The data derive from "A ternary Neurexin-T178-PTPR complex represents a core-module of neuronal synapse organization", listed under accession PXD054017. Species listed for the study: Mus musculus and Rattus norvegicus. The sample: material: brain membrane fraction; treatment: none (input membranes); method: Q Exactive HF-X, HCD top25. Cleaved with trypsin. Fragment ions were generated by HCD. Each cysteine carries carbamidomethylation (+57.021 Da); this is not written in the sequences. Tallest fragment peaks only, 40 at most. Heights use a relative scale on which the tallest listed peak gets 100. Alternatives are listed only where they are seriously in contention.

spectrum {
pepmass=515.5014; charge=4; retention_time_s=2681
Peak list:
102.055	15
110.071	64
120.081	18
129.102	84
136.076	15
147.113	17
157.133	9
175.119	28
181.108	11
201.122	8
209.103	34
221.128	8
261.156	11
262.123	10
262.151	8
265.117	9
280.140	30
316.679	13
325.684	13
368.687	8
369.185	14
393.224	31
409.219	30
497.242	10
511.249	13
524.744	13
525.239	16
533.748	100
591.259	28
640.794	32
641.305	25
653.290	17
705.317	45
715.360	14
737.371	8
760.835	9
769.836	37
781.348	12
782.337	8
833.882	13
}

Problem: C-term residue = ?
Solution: Arginine, i.e. R.

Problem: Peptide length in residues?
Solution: 17 residues long.

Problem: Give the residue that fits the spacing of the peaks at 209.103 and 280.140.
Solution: Observed difference: 71.037. Matching residue: alanine (A). Residue mass: 71.037.

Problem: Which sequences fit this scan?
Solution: HAALKEEVDQREEDYAR 99%

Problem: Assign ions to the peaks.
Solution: 102.055 (Imm-E), 110.071 (Imm-H), 136.076 (Imm-Y), 175.119 (y1), 181.108 (a2), 209.103 (b2), 262.123 (b3-H2O), 280.140 (b3), 316.679 (b6-H2O^2), 325.684 (b6^2), 393.224 (b4), 409.219 (y3), 511.249 (precursor-NH3^4), 524.744 (y8-H2O^2), 525.239 (y8-NH3^2), 533.748 (y8^2), 591.259 (y9^2), 640.794 (y10^2), 641.305 (y16^3), 653.290 (y5), 705.317 (y11^2), 760.835 (y12-H2O^2), 769.836 (y12^2), 782.337 (y6), 833.882 (y13^2)

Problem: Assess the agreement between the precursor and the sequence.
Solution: The error is -0.1 ppm relative to the theoretical m/z of 515.5014.

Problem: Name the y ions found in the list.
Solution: y1, y3, y5, y6, y8, y9, y10, y11, y12, y13 and y16.